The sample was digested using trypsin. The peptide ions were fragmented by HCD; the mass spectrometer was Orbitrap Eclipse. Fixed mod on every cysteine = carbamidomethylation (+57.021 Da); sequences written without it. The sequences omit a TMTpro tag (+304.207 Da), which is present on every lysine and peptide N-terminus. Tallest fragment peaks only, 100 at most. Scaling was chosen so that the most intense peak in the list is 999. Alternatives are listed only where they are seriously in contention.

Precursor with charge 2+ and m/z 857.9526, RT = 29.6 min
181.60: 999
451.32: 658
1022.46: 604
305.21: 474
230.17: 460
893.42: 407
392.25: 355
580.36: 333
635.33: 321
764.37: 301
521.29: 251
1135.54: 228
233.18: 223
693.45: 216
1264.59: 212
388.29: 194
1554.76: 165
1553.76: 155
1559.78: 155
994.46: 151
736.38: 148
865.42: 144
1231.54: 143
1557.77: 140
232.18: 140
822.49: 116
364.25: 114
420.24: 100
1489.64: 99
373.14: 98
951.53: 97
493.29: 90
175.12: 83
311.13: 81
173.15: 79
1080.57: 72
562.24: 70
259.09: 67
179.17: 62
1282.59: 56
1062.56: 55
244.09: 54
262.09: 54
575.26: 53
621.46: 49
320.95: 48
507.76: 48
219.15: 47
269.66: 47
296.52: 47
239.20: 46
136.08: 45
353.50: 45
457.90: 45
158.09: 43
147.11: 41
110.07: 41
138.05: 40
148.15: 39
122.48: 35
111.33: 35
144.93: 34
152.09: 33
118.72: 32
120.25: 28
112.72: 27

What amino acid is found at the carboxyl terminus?
Lysine, symbol K.

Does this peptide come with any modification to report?
No, nothing to report.

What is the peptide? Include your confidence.
SENEEELEK
How sure: 0.99
Not ruled out: none in contention

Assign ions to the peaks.
- 451.32: y(1)
- 1022.46: b(6)
- 305.21: tag ion
- 893.42: b(5)
- 392.25: b(1)
- 580.36: y(2)
- 635.33: b(3)
- 764.37: b(4)
- 521.29: b(2)
- 1135.54: b(7)
- 693.45: y(3)
- 1264.59: b(8)
- 994.46: a(6)
- 736.38: a(4)
- 865.42: a(5)
- 822.49: y(4)
- 364.25: a(1)
- 373.14: internal ENE
- 951.53: y(5)
- 493.29: a(2)
- 1080.57: y(6)
- 259.09: internal EE
- 1062.56: y(6)-H2O
- 244.09: internal EN